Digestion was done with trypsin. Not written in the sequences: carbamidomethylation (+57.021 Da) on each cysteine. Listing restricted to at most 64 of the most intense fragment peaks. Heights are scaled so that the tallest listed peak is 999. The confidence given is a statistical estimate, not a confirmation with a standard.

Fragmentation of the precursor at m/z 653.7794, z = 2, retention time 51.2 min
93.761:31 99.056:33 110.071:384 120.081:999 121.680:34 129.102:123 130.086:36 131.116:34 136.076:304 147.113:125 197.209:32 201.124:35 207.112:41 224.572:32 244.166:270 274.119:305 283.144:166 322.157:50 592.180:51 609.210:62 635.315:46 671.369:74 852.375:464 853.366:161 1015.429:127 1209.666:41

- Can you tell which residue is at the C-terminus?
  The residue is lysine (K).

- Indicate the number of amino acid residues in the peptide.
  Peptide length = 11 residues.

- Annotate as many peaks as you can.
  147.113 y1 +K
244.166 y2 +P
635.315 y5 +NNY
852.375 y7 +GC
1015.429 y8 +Y
129.102 y1-H2O
130.086 y1-NH3
274.119 b3-H2O
120.081 immonium F
136.076 immonium Y

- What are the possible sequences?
  GSFYGCNNYPK (0.99)

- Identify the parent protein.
  DNA topoisomerase 1 (topA, P55991, Helicobacter pylori), residues 678 to 688.